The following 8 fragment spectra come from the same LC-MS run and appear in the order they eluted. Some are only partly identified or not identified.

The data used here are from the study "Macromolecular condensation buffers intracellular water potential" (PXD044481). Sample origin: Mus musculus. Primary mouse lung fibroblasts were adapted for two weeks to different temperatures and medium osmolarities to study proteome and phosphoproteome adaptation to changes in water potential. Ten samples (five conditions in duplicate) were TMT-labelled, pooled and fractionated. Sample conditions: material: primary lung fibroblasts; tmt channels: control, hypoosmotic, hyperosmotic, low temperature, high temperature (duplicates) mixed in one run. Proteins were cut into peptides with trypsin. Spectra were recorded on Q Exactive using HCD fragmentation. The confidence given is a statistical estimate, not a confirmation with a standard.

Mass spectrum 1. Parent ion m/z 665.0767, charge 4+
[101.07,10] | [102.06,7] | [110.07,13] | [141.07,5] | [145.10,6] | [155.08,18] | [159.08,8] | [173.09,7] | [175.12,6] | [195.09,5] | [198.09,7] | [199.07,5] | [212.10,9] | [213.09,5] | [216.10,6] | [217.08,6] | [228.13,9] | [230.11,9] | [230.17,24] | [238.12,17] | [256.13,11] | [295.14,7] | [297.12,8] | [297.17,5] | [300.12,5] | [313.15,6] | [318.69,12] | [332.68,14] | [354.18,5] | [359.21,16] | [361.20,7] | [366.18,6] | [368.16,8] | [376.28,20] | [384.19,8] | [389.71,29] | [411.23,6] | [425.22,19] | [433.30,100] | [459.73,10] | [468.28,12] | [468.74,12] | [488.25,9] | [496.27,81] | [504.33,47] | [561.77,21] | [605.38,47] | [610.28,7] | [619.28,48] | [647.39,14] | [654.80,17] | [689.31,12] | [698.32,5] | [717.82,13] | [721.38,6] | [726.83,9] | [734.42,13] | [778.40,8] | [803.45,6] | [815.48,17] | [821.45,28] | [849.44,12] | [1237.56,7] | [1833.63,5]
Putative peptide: (+229.16)-EHPAGGASGEDASGPGTQSETAGK(+229.16) with an M+1 precursor (99%)
Mods: a TMT 6/10/11-plex tag on the N-terminus and a TMT 6/10/11-plex tag on K24
Theoretical neutral mass: 2655.2778 Da
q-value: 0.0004
Protein: Nuclear mitotic apparatus protein 1 (Numa1, E9Q7G0)
Precursor neutral mass: 2656.278 Da (M+1 peak)
Annotated peaks:
[101.07,10] imm(Q) | [102.06,7] imm(E) | [110.07,13] imm(H) | [141.07,5] AS-H2O internal | [145.10,6] TA-CO internal | [155.08,18] GP internal | [159.08,8] AS internal | [173.09,7] TA internal | [175.12,6] ? | [195.09,5] ? | [198.09,7] QS-H2O internal | [199.07,5] SE-H2O internal | [212.10,9] GPG internal | [213.09,5] ? | [216.10,6] QS internal | [217.08,6] SE internal | [228.13,9] ? | [230.11,9] TQ internal | [230.17,24] cleaved tag | [238.12,17] PGT-H2O internal | [256.13,11] PGT internal | [295.14,7] ? | [297.12,8] ? | [297.17,5] b3(2+) | [300.12,5] ? | [313.15,6] ASGP internal | [318.69,12] ? | [332.68,14] b4(2+) | [354.18,5] PAGGA internal | [359.21,16] b1 | [361.20,7] b5(2+) | [366.18,6] ? | [368.16,8] ? | [376.28,20] y1 | [384.19,8] PGTQ internal | [389.71,29] b6(2+) | [411.23,6] ? | [425.22,19] b7(2+) | [433.30,100] y2 | [459.73,10] b8-H2O(2+) | [468.28,12] a2 | [468.74,12] b8(2+) | [488.25,9] b9-H2O(2+) | [496.27,81] b2 | [504.33,47] y3 | [561.77,21] b10(2+) | [605.38,47] y4 | [610.28,7] b11-H2O(2+) | [619.28,48] b11(2+) | [647.39,14] ? | [654.80,17] b12(2+) | [689.31,12] b13-H2O(2+) | [698.32,5] b13(2+) | [717.82,13] b14-H2O(2+) | [721.38,6] b5 | [726.83,9] b14(2+) | [734.42,13] y5 | [778.40,8] b6 | [803.45,6] y6-H2O | [815.48,17] ? | [821.45,28] y6 | [849.44,12] b7 | [1237.56,7] b11 | [1833.63,5] ?

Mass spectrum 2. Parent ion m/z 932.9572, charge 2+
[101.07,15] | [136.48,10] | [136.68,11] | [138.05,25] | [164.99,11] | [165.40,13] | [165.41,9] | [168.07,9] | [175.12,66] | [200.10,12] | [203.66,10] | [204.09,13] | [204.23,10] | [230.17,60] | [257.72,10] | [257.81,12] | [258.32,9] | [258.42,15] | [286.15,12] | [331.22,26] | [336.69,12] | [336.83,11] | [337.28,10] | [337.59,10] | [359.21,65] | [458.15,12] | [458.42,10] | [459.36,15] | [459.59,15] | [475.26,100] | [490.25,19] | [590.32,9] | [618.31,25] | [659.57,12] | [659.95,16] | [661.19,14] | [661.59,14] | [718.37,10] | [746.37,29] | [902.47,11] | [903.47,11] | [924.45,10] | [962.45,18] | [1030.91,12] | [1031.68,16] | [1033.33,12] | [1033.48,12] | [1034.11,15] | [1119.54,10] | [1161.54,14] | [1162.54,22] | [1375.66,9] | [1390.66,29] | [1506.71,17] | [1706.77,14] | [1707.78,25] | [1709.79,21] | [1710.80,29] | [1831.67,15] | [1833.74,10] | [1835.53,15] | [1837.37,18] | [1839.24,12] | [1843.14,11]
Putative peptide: (+229.16)-EMQQSEAQIDTAQR with an M+1 precursor (99%)
Mods: a TMT 6/10/11-plex tag on the N-terminus
Theoretical neutral mass: 1862.8995 Da
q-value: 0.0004
Protein: Probable ATP-dependent RNA helicase DDX27 (Ddx27, Q921N6)
Precursor neutral mass: 1863.900 Da (M+1 peak)
Annotated peaks:
[101.07,15] imm(Q) | [136.48,10] ? | [136.68,11] ? | [138.05,25] ? | [164.99,11] ? | [165.40,13] ? | [165.41,9] ? | [168.07,9] ? | [175.12,66] y1 | [200.10,12] ? | [203.66,10] ? | [204.09,13] ? | [204.23,10] ? | [230.17,60] cleaved tag | [257.72,10] ? | [257.81,12] ? | [258.32,9] ? | [258.42,15] ? | [286.15,12] y2-NH3 | [331.22,26] a1 | [336.69,12] ? | [336.83,11] ? | [337.28,10] ? | [337.59,10] ? | [359.21,65] b1 | [458.15,12] ? | [458.42,10] ? | [459.36,15] ? | [459.59,15] ? | [475.26,100] y4 | [490.25,19] b2 | [590.32,9] a3 | [618.31,25] b3 | [659.57,12] ? | [659.95,16] ? | [661.19,14] ? | [661.59,14] ? | [718.37,10] a4 | [746.37,29] b4 | [902.47,11] y8 | [903.47,11] y8 iso1 | [924.45,10] ? | [962.45,18] b6 | [1030.91,12] ? | [1031.68,16] ? | [1033.33,12] ? | [1033.48,12] b7 | [1034.11,15] ? | [1119.54,10] ? | [1161.54,14] b8 | [1162.54,22] b8 iso1 | [1375.66,9] ? | [1390.66,29] ? | [1506.71,17] ? | [1706.77,14] ? | [1707.78,25] ? | [1709.79,21] ? | [1710.80,29] ? | [1831.67,15] ? | [1833.74,10] ? | [1835.53,15] ? | [1837.37,18] ? | [1839.24,12] ? | [1843.14,11] ?

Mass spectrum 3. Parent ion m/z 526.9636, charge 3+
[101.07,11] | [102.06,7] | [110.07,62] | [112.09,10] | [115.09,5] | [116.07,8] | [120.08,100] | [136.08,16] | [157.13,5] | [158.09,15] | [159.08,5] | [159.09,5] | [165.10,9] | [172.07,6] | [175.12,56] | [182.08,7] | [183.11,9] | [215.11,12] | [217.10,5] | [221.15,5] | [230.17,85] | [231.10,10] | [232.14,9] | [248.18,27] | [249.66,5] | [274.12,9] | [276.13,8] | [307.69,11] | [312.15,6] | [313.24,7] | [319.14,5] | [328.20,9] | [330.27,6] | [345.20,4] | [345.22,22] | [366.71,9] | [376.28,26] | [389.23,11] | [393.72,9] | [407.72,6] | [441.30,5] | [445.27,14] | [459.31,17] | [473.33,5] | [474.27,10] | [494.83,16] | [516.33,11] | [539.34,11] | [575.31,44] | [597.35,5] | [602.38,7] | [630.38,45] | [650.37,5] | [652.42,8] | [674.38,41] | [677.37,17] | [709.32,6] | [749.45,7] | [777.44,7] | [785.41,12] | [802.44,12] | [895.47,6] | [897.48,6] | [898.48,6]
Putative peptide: K(+229.16)TGNFQVTELGR (70%) / (+229.16)-KTGNFQVTELGR (30%)
The site of the modification is ambiguous.
Protein: U5 small nuclear ribonucleoprotein 200 kDa helicase (Snrnp200, Q6P4T2)
Precursor neutral mass: 1577.869 Da
Annotated peaks, assuming the first:
[101.07,11] imm(Q) | [102.06,7] imm(E) | [110.07,62] ? | [112.09,10] imm(R-NH3) | [115.09,5] ? | [116.07,8] ? | [120.08,100] imm(F) | [136.08,16] ? | [157.13,5] ? | [158.09,15] y1-NH3 | [159.08,5] TG internal | [159.09,5] ? | [165.10,9] ? | [172.07,6] GN internal | [175.12,56] y1 | [182.08,7] ? | [183.11,9] ? | [215.11,12] y2-NH3 | [217.10,5] ? | [221.15,5] b2-H2O(2+) | [230.17,85] cleaved tag | [231.10,10] TE internal | [232.14,9] y2 | [248.18,27] ? | [249.66,5] b3-H2O(2+) | [274.12,9] ? | [276.13,8] FQ internal | [307.69,11] ? | [312.15,6] ? | [313.24,7] ? | [319.14,5] GNF internal | [328.20,9] y3-NH3 | [330.27,6] a1 | [345.20,4] ? | [345.22,22] y3 | [366.71,9] ? | [376.28,26] ? | [389.23,11] b5(2+) | [393.72,9] ? | [407.72,6] ? | [441.30,5] b2-H2O | [445.27,14] ? | [459.31,17] b2 | [473.33,5] ? | [474.27,10] y4 | [494.83,16] ? | [516.33,11] b3 | [539.34,11] ? | [575.31,44] y5 | [597.35,5] ? | [602.38,7] a4 | [630.38,45] b4 | [650.37,5] ? | [652.42,8] ? | [674.38,41] y6 | [677.37,17] ? | [709.32,6] ? | [749.45,7] a5 | [777.44,7] b5 | [785.41,12] y7-NH3 | [802.44,12] y7 | [895.47,6] ? | [897.48,6] ? | [898.48,6] ?

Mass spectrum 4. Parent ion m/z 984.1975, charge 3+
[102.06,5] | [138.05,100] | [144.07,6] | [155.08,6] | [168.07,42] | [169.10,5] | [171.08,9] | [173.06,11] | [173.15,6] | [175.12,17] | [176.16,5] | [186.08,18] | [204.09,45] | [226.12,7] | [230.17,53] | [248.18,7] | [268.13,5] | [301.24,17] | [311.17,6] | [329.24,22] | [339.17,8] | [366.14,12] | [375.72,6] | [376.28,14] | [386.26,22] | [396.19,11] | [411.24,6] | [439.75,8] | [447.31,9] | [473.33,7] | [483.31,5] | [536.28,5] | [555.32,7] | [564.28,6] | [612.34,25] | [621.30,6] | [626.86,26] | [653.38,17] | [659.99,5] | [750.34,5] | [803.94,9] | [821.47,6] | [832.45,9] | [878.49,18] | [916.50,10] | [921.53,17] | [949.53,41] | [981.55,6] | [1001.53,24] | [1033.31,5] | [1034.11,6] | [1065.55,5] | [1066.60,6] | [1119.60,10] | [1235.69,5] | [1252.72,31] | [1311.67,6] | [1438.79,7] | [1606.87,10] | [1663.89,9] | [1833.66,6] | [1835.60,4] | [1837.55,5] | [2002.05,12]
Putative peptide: (+229.16)-VGPP(+15.99)GPAGAP(+15.99)GPAGPAGEPGK(+229.16)EGPP(+15.99)GLR (70%)
Precursor neutral mass: 2949.571 Da
Annotated peaks:
[102.06,5] imm(E) | [138.05,100] ? | [144.07,6] ? | [155.08,6] GP internal | [168.07,42] ? | [169.10,5] PA internal | [171.08,9] P(+15.99)G internal | [173.06,11] ? | [173.15,6] ? | [175.12,17] y1 | [176.16,5] ? | [186.08,18] ? | [204.09,45] ? | [226.12,7] GPA internal | [230.17,53] cleaved tag | [248.18,7] ? | [268.13,5] GPP(+15.99) internal | [301.24,17] a1 | [311.17,6] ? | [329.24,22] b1 | [339.17,8] P(+15.99)GPA internal | [366.14,12] ? | [375.72,6] ? | [376.28,14] ? | [386.26,22] b2 | [396.19,11] P(+15.99)GPAG internal | [411.24,6] ? | [439.75,8] ? | [447.31,9] ? | [473.33,7] ? | [483.31,5] b3 | [536.28,5] ? | [555.32,7] y5 | [564.28,6] ? | [612.34,25] y6 | [621.30,6] ? | [626.86,26] y10(2+) | [653.38,17] b5 | [659.99,5] ? | [750.34,5] ? | [803.94,9] y14(2+) | [821.47,6] b7 | [832.45,9] y15(2+) | [878.49,18] b8 | [916.50,10] y17(2+) | [921.53,17] a9 | [949.53,41] b9 | [981.55,6] ? | [1001.53,24] y19(2+) | [1033.31,5] ? | [1034.11,6] ? | [1065.55,5] ? | [1066.60,6] ? | [1119.60,10] b11 | [1235.69,5] y10-NH3 | [1252.72,31] y10 | [1311.67,6] y27(2+) | [1438.79,7] y12 | [1606.87,10] y14 | [1663.89,9] y15 | [1833.66,6] ? | [1835.60,4] ? | [1837.55,5] ? | [2002.05,12] y19

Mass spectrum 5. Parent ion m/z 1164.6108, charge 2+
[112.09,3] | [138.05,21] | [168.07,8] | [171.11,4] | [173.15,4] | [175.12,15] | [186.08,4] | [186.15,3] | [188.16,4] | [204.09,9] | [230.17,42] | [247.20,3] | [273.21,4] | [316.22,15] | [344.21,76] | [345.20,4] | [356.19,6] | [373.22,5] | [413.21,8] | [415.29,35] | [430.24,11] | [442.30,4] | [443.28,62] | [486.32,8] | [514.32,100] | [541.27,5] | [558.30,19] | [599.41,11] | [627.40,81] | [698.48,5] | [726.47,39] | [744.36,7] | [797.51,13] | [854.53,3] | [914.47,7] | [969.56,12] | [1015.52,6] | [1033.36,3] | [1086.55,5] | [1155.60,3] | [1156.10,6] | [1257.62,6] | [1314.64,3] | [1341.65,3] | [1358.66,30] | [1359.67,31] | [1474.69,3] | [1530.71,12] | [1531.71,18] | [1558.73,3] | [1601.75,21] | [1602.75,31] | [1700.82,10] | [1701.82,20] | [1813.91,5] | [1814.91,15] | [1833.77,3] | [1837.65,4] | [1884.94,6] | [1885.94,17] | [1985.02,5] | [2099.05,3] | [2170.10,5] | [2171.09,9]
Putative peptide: (+229.16)-NVALVAGDTGNATGLGEQGPTR with an M+1 precursor (99%)
Mods: a TMT 6/10/11-plex tag on the N-terminus
Theoretical neutral mass: 2326.2080 Da
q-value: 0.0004
Precursor neutral mass: 2327.207 Da (M+1 peak)
Annotated peaks:
[112.09,3] imm(R-NH3) | [138.05,21] ? | [168.07,8] ? | [171.11,4] VA internal | [173.15,4] ? | [175.12,15] y1 | [186.08,4] ? | [186.15,3] ? | [188.16,4] ? | [204.09,9] ? | [230.17,42] cleaved tag | [247.20,3] ? | [273.21,4] ? | [316.22,15] a1 | [344.21,76] b1 | [345.20,4] ? | [356.19,6] y3-NH3 | [373.22,5] y3 | [413.21,8] y4-NH3 | [415.29,35] a2 | [430.24,11] y4 | [442.30,4] ? | [443.28,62] b2 | [486.32,8] a3 | [514.32,100] b3 | [541.27,5] y5-NH3 | [558.30,19] y5 | [599.41,11] a4 | [627.40,81] b4 | [698.48,5] a5 | [726.47,39] b5 | [744.36,7] y7 | [797.51,13] b6 | [854.53,3] b7 | [914.47,7] y9 | [969.56,12] b8 | [1015.52,6] y10 | [1033.36,3] ? | [1086.55,5] y11 | [1155.60,3] precursor-NH3(2+) | [1156.10,6] precursor-NH3(2+) iso1 | [1257.62,6] y13 | [1314.64,3] ? | [1341.65,3] y14-NH3 | [1358.66,30] y14 | [1359.67,31] y14 iso1 | [1474.69,3] ? | [1530.71,12] y16 | [1531.71,18] y16 iso1 | [1558.73,3] ? | [1601.75,21] y17 | [1602.75,31] y17 iso1 | [1700.82,10] y18 | [1701.82,20] y18 iso1 | [1813.91,5] y19 | [1814.91,15] y19 iso1 | [1833.77,3] ? | [1837.65,4] ? | [1884.94,6] y20 | [1885.94,17] y20 iso1 | [1985.02,5] ? | [2099.05,3] ? | [2170.10,5] ? | [2171.09,9] ?

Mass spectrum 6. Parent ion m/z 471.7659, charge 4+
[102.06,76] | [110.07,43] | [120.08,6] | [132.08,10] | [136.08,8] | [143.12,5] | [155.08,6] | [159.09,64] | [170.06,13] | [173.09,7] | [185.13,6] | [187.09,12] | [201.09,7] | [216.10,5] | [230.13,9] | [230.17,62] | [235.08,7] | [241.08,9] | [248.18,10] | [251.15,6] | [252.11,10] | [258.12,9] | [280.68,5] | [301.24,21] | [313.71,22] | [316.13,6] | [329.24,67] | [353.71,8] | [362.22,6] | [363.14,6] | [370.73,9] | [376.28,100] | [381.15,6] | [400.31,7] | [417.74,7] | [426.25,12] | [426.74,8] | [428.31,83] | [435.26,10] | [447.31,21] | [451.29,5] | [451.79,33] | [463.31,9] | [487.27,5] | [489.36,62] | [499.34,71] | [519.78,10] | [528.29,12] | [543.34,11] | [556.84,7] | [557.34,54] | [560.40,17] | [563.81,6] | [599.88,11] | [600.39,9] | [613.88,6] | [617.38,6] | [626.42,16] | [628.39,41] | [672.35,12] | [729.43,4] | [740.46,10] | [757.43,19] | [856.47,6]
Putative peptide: (+229.16)-VVAEEAWENHLK(+229.16) with an M+1 precursor (99%)
Mods: a TMT 6/10/11-plex tag on the N-terminus and a TMT 6/10/11-plex tag on K12
Theoretical neutral mass: 1882.0354 Da
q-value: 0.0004
Protein: Ubiquitin carboxyl-terminal hydrolase 15 (Usp15, Q8R5H1)
Precursor neutral mass: 1883.034 Da (M+1 peak)
Annotated peaks:
[102.06,76] imm(E) | [110.07,43] imm(H) | [120.08,6] ? | [132.08,10] ? | [136.08,8] ? | [143.12,5] ? | [155.08,6] ? | [159.09,64] imm(W) | [170.06,13] ? | [173.09,7] AE-CO internal | [185.13,6] ? | [187.09,12] ? | [201.09,7] AE internal | [216.10,5] ? | [230.13,9] AW-CO internal | [230.17,62] cleaved tag | [235.08,7] ? | [241.08,9] ? | [248.18,10] ? | [251.15,6] HL internal | [252.11,10] NH internal | [258.12,9] AW internal | [280.68,5] ? | [301.24,21] a1 | [313.71,22] y3(2+) | [316.13,6] WE internal | [329.24,67] b1 | [353.71,8] ? | [362.22,6] y4-NH3(2+) | [363.14,6] ENH-H2O internal | [370.73,9] y4(2+) | [376.28,100] y1 | [381.15,6] ENH internal | [400.31,7] a2 | [417.74,7] ? | [426.25,12] y5-H2O(2+) | [426.74,8] y5-NH3(2+) | [428.31,83] b2 | [435.26,10] y5(2+) | [447.31,21] ? | [451.29,5] ? | [451.79,33] ? | [463.31,9] ? | [487.27,5] ? | [489.36,62] y2 | [499.34,71] b3 | [519.78,10] y6-NH3(2+) | [528.29,12] y6(2+) | [543.34,11] ? | [556.84,7] ? | [557.34,54] ? | [560.40,17] ? | [563.81,6] y7(2+) | [599.88,11] ? | [600.39,9] a4 | [613.88,6] ? | [617.38,6] ? | [626.42,16] y3 | [628.39,41] b4 | [672.35,12] ? | [729.43,4] a5 | [740.46,10] y4 | [757.43,19] b5 | [856.47,6] ?

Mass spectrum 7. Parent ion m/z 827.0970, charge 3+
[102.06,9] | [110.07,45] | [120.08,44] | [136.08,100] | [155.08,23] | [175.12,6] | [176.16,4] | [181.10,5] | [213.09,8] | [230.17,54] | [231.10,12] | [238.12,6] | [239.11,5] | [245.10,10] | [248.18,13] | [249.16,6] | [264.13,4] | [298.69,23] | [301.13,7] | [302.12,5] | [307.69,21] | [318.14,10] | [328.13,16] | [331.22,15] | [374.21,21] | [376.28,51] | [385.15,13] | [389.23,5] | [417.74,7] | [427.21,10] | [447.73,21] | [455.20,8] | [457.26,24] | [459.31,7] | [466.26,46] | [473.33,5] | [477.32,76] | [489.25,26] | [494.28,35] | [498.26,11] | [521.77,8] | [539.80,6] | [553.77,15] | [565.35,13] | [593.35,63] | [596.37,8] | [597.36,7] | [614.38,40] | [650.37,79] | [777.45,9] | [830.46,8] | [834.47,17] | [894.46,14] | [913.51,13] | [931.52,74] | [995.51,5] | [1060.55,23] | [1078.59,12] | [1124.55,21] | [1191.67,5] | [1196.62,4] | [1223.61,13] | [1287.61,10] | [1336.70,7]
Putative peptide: (+229.16)-TYVGPM(+15.99)TEYLFPGYHTK(+229.16) with an M+1 precursor (95%)
Mods: a TMT 6/10/11-plex tag on the N-terminus, oxidation on M6 and a TMT 6/10/11-plex tag on K17
Theoretical neutral mass: 2477.2707 Da
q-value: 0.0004
Protein: Multifunctional procollagen lysine hydroxylase and glycosyltransferase LH3 (Plod3, Q9R0E1)
Precursor neutral mass: 2478.269 Da (M+1 peak)
Annotated peaks:
[102.06,9] imm(E) | [110.07,45] imm(H) | [120.08,44] imm(F) | [136.08,100] imm(Y) | [155.08,23] GP internal | [175.12,6] ? | [176.16,4] ? | [181.10,5] ? | [213.09,8] TE-H2O internal | [230.17,54] cleaved tag | [231.10,12] TE internal | [238.12,6] ? | [239.11,5] HT internal | [245.10,10] PM(+15.99) internal | [248.18,13] ? | [249.16,6] ? | [264.13,4] ? | [298.69,23] y3-H2O(2+) | [301.13,7] YH internal | [302.12,5] GPM(+15.99) internal | [307.69,21] y3(2+) | [318.14,10] PGY internal | [328.13,16] ? | [331.22,15] b1 | [374.21,21] ? | [376.28,51] y1 | [385.15,13] ? | [389.23,5] y4(2+) | [417.74,7] y5(2+) | [427.21,10] ? | [447.73,21] ? | [455.20,8] PGYH internal | [457.26,24] y6-H2O(2+) | [459.31,7] y2-H2O | [466.26,46] y6(2+) | [473.33,5] ? | [477.32,76] y2 | [489.25,26] ? | [494.28,35] b2 | [498.26,11] ? | [521.77,8] ? | [539.80,6] y7(2+) | [553.77,15] ? | [565.35,13] a3 | [593.35,63] b3 | [596.37,8] y3-H2O | [597.36,7] ? | [614.38,40] y3 | [650.37,79] b4 | [777.45,9] y4 | [830.46,8] b6-CH4SO | [834.47,17] y5 | [894.46,14] b6 | [913.51,13] y6-H2O | [931.52,74] y6 | [995.51,5] b7 | [1060.55,23] b8-CH4SO | [1078.59,12] y7 | [1124.55,21] b8 | [1191.67,5] y8 | [1196.62,4] ? | [1223.61,13] b9-CH4SO | [1287.61,10] b9 | [1336.70,7] b10-CH4SO

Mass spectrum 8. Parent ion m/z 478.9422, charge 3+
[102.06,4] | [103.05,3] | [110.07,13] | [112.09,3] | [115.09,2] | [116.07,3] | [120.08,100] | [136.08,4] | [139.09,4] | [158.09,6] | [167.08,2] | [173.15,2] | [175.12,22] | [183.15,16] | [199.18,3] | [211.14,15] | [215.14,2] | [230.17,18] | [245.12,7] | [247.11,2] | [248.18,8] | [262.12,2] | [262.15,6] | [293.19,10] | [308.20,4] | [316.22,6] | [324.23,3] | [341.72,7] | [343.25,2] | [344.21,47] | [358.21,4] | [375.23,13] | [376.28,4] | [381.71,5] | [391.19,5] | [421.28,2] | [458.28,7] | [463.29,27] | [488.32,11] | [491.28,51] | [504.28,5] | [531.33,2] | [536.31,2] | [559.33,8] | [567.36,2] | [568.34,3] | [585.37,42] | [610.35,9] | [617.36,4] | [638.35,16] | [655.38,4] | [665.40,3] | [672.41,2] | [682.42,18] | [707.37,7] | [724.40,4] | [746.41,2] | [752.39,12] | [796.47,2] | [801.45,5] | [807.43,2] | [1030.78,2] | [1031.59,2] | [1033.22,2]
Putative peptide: (+229.16)-NFFNPPIISR with an M+1 precursor (99%)
Mods: a TMT 6/10/11-plex tag on the N-terminus
Theoretical neutral mass: 1432.8030 Da
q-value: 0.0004
Protein: Coagulation factor V (F5, O88783)
Precursor neutral mass: 1433.805 Da (M+1 peak)
Annotated peaks:
[102.06,4] ? | [103.05,3] ? | [110.07,13] ? | [112.09,3] imm(R-NH3) | [115.09,2] ? | [116.07,3] ? | [120.08,100] imm(F) | [136.08,4] ? | [139.09,4] ? | [158.09,6] y1-NH3 | [167.08,2] ? | [173.15,2] ? | [175.12,22] y1 | [183.15,16] PI-CO internal | [199.18,3] ? | [211.14,15] PI internal | [215.14,2] ? | [230.17,18] cleaved tag | [245.12,7] y2-NH3 | [247.11,2] ? | [248.18,8] ? | [262.12,2] FN internal | [262.15,6] y2 | [293.19,10] y5(2+) | [308.20,4] PPI internal | [316.22,6] a1 | [324.23,3] PII internal | [341.72,7] y6(2+) | [343.25,2] ? | [344.21,47] b1 | [358.21,4] y3-NH3 | [375.23,13] y3 | [376.28,4] ? | [381.71,5] ? | [391.19,5] ? | [421.28,2] PPII internal | [458.28,7] ? | [463.29,27] a2 | [488.32,11] y4 | [491.28,51] b2 | [504.28,5] ? | [531.33,2] ? | [536.31,2] ? | [559.33,8] ? | [567.36,2] y5-H2O | [568.34,3] y5-NH3 | [585.37,42] y5 | [610.35,9] a3 | [617.36,4] ? | [638.35,16] b3 | [655.38,4] ? | [665.40,3] y6-NH3 | [672.41,2] ? | [682.42,18] y6 | [707.37,7] ? | [724.40,4] a4 | [746.41,2] ? | [752.39,12] b4 | [796.47,2] y7 | [801.45,5] ? | [807.43,2] ? | [1030.78,2] ? | [1031.59,2] ? | [1033.22,2] ?